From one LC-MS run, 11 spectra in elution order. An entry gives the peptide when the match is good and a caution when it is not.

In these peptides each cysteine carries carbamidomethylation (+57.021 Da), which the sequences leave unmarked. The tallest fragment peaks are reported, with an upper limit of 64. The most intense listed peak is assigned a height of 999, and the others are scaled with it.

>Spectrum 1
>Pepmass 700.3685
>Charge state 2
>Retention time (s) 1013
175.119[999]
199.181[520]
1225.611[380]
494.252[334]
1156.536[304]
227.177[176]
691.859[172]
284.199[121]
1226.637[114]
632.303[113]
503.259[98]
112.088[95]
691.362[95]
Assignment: LLGEAQREQAER (98%)
Fragment matches: 112.09: immonium R-NH3, 175.12: y1+, 199.18: a2+, 227.18: b2+, 284.20: b3+, 494.25: y8++, 503.26: y4+, 632.30: y5+, 691.36: prec-H2O++, 691.86: prec-NH3++, 1156.54: y10-NH3+, 1225.61: b11+

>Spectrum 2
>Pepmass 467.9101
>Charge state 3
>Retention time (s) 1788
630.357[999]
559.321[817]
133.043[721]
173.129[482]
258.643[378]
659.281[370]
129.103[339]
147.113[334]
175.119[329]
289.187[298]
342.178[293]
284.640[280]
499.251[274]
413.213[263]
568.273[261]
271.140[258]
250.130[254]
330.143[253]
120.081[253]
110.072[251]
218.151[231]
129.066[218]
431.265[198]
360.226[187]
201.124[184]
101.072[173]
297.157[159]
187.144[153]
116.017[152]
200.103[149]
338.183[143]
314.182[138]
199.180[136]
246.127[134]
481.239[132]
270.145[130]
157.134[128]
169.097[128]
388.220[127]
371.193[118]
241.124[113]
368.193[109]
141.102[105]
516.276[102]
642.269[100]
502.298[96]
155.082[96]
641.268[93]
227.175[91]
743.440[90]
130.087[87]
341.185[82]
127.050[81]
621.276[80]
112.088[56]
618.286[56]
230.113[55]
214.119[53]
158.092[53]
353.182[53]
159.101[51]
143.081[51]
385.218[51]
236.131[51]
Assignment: PATTQCIAGAAAAAK (90%)
Fragment matches: 101.07: immonium Q, 129.10: y1-H2O+, 130.09: y1-NH3+, 133.04: immonium C(cam), 141.10: a2+, 147.11: y1+, 169.10: b2+, 200.10: internal AGA, 201.12: y2-NH3+, 214.12: internal AAA, 218.15: y2+, 270.15: b3+, 271.14: internal AGAA, 289.19: y3+, 353.18: b4-H2O+, 360.23: y4+, 371.19: b4+, 431.27: y5+, 481.24: b5-H2O+, 499.25: b5+, 502.30: y6+, 559.32: y7+, 630.36: y8+, 641.27: b6-H2O+, 659.28: b6+, 743.44: y9+

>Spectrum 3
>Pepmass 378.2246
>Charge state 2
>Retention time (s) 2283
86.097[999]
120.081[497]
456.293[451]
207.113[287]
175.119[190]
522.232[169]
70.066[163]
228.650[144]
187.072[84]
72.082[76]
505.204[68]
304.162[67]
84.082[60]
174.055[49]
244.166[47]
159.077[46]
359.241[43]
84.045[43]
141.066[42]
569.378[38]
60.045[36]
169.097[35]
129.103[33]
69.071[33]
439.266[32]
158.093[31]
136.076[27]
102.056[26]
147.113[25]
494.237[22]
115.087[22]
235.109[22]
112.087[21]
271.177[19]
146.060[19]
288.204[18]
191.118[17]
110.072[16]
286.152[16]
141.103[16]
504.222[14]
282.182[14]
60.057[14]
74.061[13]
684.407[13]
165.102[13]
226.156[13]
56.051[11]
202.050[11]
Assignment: ADIPALR (50%) / ADIPAIR (50%)
Mass alone cannot separate the I and L versions.
Fragment matches (best match): 70.07: immonium P, 86.10: immonium L/I, 112.09: immonium R-NH3, 141.10: internal PA-CO, 158.09: y1-NH3+, 159.08: a2+, 169.10: internal PA, 175.12: y1+, 187.07: b2+, 228.65: y4++, 271.18: y2-NH3+, 282.18: internal IPA, 288.20: y2+, 359.24: y3+, 439.27: y4-NH3+, 456.29: y4+, 569.38: y5+, 684.41: y6+

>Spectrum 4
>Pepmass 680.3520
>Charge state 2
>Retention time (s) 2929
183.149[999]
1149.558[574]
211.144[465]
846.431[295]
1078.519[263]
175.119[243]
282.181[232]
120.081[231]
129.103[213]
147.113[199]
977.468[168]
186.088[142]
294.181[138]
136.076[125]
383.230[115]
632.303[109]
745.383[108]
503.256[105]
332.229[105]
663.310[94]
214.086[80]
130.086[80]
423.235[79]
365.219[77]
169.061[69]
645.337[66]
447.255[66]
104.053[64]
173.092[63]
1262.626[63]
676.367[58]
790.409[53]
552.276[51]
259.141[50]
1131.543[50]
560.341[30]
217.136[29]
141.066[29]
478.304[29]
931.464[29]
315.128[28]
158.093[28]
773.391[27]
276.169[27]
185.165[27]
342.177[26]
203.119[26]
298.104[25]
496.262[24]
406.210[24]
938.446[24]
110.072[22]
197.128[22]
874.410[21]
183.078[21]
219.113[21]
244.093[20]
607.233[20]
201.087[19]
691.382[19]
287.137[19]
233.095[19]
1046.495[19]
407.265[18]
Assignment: PIATMTLEAQER (90%)
Fragment matches: 104.05: immonium M, 158.09: y1-NH3+, 173.09: internal AT, 175.12: y1+, 183.08: internal EA-H2O, 183.15: a2+, 201.09: internal EA, 211.14: b2+, 233.10: internal TM, 282.18: b3+, 287.14: y2-NH3+, 365.22: b4-H2O+, 383.23: b4+, 496.26: b5-H2O+, 503.26: y4+, 632.30: y5+, 745.38: y6+, 846.43: y7+, 977.47: y8+, 1078.52: y9+, 1131.54: y10-H2O+, 1149.56: y10+

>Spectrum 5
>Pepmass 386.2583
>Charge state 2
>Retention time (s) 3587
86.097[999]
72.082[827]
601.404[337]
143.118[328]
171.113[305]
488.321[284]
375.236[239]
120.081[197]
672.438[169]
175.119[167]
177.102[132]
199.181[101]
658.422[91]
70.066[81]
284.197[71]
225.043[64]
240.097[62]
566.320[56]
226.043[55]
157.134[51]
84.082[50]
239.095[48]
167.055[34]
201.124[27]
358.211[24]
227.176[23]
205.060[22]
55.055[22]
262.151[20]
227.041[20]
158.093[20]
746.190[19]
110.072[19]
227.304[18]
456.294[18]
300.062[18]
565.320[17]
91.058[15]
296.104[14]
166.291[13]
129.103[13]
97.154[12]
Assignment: LGLLISR (50%) / VALISLR (45%)
Another sequence also explains some of the peaks.
Fragment matches (best match): 86.10: immonium L/I, 143.12: a2+, 158.09: y1-NH3+, 171.11: b2+, 175.12: y1+, 199.18: internal LL-CO, 201.12: internal IS, 227.18: internal LL, 262.15: y2+, 284.20: b3+, 358.21: y3-NH3+, 375.24: y3+, 488.32: y4+, 601.40: y5+, 658.42: y6+

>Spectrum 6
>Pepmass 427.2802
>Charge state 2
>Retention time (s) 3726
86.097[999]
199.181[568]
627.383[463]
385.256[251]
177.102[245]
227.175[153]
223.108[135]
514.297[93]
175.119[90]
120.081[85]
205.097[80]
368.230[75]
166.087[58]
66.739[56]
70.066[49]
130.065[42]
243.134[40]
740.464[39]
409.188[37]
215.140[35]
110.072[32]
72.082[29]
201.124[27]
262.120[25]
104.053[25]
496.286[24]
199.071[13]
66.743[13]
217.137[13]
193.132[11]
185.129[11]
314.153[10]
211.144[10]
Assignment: LIIEPLR (95%)
Fragment matches: 70.07: immonium P, 86.10: immonium L/I, 175.12: y1+, 199.18: a2+, 211.14: internal PL, 215.14: internal IE-CO, 227.18: b2+, 243.13: internal IE, 368.23: y3-NH3+, 385.26: y3+, 496.29: y4-H2O+, 514.30: y4+, 627.38: y5+, 740.46: y6+

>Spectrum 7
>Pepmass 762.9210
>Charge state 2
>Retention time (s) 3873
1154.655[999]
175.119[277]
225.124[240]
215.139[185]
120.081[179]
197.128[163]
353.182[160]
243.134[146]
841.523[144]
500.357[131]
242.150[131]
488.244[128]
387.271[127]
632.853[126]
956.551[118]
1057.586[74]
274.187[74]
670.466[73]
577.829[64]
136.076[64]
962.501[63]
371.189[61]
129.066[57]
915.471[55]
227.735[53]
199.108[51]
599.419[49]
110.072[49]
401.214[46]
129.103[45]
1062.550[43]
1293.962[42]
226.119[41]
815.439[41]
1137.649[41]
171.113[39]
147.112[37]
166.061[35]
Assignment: ELQPTDGNAVILVR (90%)
Fragment matches: 171.11: internal AV, 175.12: y1+, 199.11: internal PT, 215.14: a2+, 225.12: b2-H2O+, 226.12: internal QP, 242.15: internal LQ, 243.13: b2+, 274.19: y2+, 353.18: b3-H2O+, 371.19: b3+, 387.27: y3+, 500.36: y4+, 577.83: y11++, 599.42: y5+, 632.85: y12-H2O++, 670.47: y6+, 841.52: y8+, 956.55: y9+, 1057.59: y10+, 1154.66: y11+

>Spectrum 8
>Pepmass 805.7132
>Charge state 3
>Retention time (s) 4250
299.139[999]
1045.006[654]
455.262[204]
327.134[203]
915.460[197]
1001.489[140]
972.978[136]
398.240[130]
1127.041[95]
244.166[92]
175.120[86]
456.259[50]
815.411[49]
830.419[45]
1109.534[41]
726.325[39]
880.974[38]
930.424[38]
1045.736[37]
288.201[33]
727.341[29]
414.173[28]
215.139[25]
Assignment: YYSGDGLERPLSFDCTVGPGPK (90%)
Fragment matches: 244.17: y2+, 299.14: a2+, 327.13: b2+, 398.24: y4+, 455.26: y5+, 456.26: internal GLER, 815.41: y8+, 830.42: y15++, 915.46: y17++, 972.98: y18++, 1001.49: y19++, 1045.01: y20++

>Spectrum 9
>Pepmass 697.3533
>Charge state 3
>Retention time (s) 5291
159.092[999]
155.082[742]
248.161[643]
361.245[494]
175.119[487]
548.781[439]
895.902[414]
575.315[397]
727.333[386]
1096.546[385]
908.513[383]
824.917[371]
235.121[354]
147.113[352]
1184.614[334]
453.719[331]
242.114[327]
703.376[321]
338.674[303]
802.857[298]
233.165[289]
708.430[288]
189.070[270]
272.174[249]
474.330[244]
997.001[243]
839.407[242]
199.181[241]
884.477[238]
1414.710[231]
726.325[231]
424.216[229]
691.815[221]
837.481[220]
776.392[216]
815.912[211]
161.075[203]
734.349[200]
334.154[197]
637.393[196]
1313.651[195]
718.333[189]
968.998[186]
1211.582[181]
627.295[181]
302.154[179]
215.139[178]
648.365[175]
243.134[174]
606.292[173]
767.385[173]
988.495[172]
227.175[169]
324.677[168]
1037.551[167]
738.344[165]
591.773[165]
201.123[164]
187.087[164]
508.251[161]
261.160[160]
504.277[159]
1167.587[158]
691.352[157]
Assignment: PGSVTPHTEFEAEAYILTK (90%)
Fragment matches: 147.11: y1+, 155.08: b2+, 199.18: internal IL-CO, 201.12: internal VT, 215.14: internal LT, 227.18: internal IL, 235.12: internal PH, 242.11: b3+, 248.16: y2+, 338.67: b7++, 361.25: y3+, 424.22: b5-H2O+, 453.72: b9++, 474.33: y4+, 591.77: b11++, 627.30: b12++, 637.39: y5+, 691.35: prec-H2O+++, 691.82: b13++, 708.43: y6+, 718.33: b14-H2O++, 727.33: b14++, 767.39: y13-H2O++, 776.39: y13++, 815.91: y14-H2O++, 824.92: y14++, 837.48: y7+, 908.51: y8+, 988.50: y18-NH3++, 997.00: y18++, 1037.55: y9+, 1167.59: y10-NH3+, 1184.61: y10+, 1414.71: y12+

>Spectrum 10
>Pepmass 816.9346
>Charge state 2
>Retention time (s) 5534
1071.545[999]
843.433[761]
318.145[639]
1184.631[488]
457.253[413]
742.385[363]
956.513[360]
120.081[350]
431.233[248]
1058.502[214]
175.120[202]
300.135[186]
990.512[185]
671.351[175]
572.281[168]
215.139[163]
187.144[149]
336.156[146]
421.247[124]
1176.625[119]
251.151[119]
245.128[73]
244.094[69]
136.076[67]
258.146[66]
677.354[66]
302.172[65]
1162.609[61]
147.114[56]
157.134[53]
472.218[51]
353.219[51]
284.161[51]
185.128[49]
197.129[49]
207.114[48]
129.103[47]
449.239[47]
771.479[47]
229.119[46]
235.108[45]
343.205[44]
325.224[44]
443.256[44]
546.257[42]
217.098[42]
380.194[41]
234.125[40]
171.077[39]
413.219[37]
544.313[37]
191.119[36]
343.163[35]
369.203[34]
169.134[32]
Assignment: FSTLIDITAVDNPAR (90%)
Fragment matches: 120.08: immonium F, 175.12: y1+, 187.14: internal TL-CO, 197.13: internal TL-H2O, 207.11: a2+, 215.14: internal TL, 217.10: b2-H2O+, 229.12: internal ID, 235.11: b2+, 284.16: internal STL-H2O, 302.17: internal STL, 318.15: b3-H2O+, 336.16: b3+, 343.21: y3+, 413.22: y8-H2O++, 421.25: a4+, 431.23: b4-H2O+, 449.24: b4+, 457.25: y4+, 544.31: b5-H2O+, 572.28: y5+, 671.35: y6+, 677.35: b6+, 742.39: y7+, 843.43: y8+, 956.51: y9+, 1071.55: y10+, 1176.63: b11+, 1184.63: y11+

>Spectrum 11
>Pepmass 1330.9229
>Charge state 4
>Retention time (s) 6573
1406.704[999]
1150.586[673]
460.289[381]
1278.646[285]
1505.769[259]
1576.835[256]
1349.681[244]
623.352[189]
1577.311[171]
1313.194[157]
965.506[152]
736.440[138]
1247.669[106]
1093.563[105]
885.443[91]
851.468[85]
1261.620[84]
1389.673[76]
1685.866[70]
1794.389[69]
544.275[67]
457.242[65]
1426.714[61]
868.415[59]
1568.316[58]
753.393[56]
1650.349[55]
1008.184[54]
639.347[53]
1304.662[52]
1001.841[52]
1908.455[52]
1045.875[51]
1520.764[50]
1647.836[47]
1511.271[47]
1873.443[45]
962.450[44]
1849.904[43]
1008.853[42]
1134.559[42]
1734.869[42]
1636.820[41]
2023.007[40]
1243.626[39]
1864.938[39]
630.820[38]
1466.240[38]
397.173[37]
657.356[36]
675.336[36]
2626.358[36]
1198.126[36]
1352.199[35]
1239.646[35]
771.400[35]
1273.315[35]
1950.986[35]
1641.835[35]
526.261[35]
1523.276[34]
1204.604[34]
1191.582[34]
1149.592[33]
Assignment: none found

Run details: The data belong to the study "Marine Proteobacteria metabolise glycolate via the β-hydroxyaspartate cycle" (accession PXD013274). The origin of the sample is Paracoccus denitrificans PD1222. Conditions of this sample: strain: PD1222; material: cells; time: mid-exponential phase; extract: SDS lysate, tryptic peptides (SP3). The protease here was trypsin. Which instrument? Q Exactive.